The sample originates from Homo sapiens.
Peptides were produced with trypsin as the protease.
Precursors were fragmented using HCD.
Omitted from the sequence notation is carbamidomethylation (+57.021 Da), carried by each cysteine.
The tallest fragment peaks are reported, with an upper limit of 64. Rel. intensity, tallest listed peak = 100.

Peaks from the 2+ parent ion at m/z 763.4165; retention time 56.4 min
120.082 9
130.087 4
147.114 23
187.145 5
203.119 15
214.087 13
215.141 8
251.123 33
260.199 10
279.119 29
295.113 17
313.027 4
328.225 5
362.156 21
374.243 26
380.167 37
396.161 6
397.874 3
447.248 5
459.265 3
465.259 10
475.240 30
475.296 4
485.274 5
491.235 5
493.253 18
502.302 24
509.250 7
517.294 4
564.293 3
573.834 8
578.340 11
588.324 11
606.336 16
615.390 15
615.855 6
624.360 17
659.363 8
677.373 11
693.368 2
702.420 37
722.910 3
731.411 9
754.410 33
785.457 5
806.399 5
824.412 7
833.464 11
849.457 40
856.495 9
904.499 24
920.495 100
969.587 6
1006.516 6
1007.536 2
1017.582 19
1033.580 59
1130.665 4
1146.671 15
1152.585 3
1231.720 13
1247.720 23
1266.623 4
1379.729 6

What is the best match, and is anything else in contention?
FMTLLAM(ox)SLQNLK
Certainty: 0.99

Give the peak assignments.
Imm-F 120.082, y(1)-NH3 130.087, y(1) 147.114, internal TL-CO 187.145, internal TL 215.141, a(2) 251.123, y(2) 260.199, b(2) 279.119, internal TLL 328.225, b(3)-H2O 362.156, y(3) 374.243, b(3) 380.167, internal MTLL 459.265, a(4) 465.259, b(4)-H2O 475.240, y(4)-NH3 485.274, b(4) 493.253, y(4) 502.302, y(9)++ 517.294, y(10)++ 573.834, a(5) 578.340, b(5)-H2O 588.324, b(5) 606.336, y(5) 615.390, y(11)++ 624.360, b(6)-H2O 659.363, b(6) 677.373, y(6) 702.420, p-CH4SO++ 731.411, p-H2O++ 754.410, y(7)-CH4SO 785.457, b(7)-H2O 806.399, b(7) 824.412, y(7) 849.457, y(8)-CH4SO 856.495, y(8) 920.495, y(9)-CH4SO 969.587, b(9)-H2O 1006.516, y(9) 1033.580, y(10) 1146.671, b(10) 1152.585, y(11) 1247.720, b(11) 1266.623, b(12) 1379.729

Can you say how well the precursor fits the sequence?
The m/z calculates to 763.4095, so the error is +9.2 ppm.

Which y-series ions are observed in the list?
y1, y2, y3, y4, y5, y6, y7, y8, y9, y10 and y11.

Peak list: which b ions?
b2, b3, b4, b5, b6, b7, b10, b11 and b12.